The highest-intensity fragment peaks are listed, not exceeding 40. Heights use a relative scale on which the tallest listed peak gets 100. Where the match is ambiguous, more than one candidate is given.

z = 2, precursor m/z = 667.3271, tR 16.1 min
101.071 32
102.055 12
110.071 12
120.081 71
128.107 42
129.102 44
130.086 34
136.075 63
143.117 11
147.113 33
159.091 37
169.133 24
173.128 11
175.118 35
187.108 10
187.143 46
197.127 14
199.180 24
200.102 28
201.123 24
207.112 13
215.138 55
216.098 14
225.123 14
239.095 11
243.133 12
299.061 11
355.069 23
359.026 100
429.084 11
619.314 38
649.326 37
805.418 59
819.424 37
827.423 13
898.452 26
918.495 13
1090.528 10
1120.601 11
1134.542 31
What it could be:
1. AQWESLPFEAR 90%
Chemical formula: C61H88N16O18
Precursor error: -4.9 ppm
Bond coverage: 4 of 10
Source protein: Delta-1-pyrroline-5-carboxylate dehydrogenase, mitochondrial (DDB_G0283293, Q54RA2)
Precursor neutral mass: 1332.640 Da
Assigned peaks:
175.118  y1
619.314  y5
819.424  y7
1134.542  y9
200.102  b2
101.071  imm Q
102.055  imm E
120.081  imm F
159.091  imm W

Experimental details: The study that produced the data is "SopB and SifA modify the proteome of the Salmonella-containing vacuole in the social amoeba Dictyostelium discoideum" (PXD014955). Species listed for the study: Dictyostelium discoideum and Salmonella enterica subsp. enterica serovar Typhimurium str. 14028S. The sample: fraction: gel slice 3. The protein sample was treated with trypsin for digestion. Mass spectrometer Q Exactive, fragmentation HCD.